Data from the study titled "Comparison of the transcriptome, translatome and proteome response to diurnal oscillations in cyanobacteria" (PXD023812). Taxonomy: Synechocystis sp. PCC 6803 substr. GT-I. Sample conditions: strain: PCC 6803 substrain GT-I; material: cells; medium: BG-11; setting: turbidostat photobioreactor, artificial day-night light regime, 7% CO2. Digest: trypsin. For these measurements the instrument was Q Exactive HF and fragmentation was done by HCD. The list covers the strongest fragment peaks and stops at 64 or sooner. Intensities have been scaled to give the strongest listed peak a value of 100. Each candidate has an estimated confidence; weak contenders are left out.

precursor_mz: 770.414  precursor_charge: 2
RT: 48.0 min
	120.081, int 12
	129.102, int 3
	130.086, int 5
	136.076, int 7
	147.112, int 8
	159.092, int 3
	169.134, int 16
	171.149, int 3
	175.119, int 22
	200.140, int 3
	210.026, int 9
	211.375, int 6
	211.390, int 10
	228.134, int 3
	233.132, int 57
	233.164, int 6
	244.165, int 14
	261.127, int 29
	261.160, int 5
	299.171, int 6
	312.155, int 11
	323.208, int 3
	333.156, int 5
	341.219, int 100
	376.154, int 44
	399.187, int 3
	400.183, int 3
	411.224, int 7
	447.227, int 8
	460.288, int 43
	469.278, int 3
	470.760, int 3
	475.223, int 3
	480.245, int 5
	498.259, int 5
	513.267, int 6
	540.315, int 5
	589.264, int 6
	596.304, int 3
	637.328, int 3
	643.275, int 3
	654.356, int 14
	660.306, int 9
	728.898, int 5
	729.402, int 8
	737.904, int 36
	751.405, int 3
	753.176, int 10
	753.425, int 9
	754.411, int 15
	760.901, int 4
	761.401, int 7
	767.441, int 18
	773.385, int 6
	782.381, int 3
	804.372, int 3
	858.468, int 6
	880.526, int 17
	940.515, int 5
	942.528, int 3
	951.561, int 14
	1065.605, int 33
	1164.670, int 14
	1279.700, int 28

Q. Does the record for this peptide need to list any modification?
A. Yes; oxidation on M1.

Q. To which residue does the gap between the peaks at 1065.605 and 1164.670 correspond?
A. The spacing comes out at 99.065. That corresponds to valine (V), residue mass 99.068.

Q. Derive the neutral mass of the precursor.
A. With 1.00728 as the proton mass, (m/z − 1.00728) × 2 = 1538.813 Da.

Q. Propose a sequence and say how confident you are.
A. M[+15.9949]IDVNALINAQPPK (0.99)

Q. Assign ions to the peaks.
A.
- 129.102: y1-H2O
- 130.086: y1-NH3
- 147.112: y1
- 200.140: int IN-CO
- 228.134: int IN
- 233.132: a2
- 244.165: y2
- 261.127: b2
- 299.171: int NAL
- 312.155: b3-CH4SO
- 323.208: y3-H2O
- 341.219: y3
- 376.154: b3
- 400.183: int DVNA
- 411.224: b4-CH4SO
- 447.227: a4
- 469.278: y4
- 475.223: b4
- 540.315: y5
- 589.264: b5
- 596.304: b6-CH4SO
- 637.328: y6-NH3
- 643.275: b6-NH3
- 654.356: y6
- 660.306: b6
- 761.401: parent-H2O++
- 767.441: y7
- 773.385: b7
- 880.526: y8
- 951.561: y9
- 1065.605: y10
- 1164.670: y11
- 1279.700: y12

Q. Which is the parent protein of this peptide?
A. Slr0147 protein (slr0147, P74446), residues 72 to 85.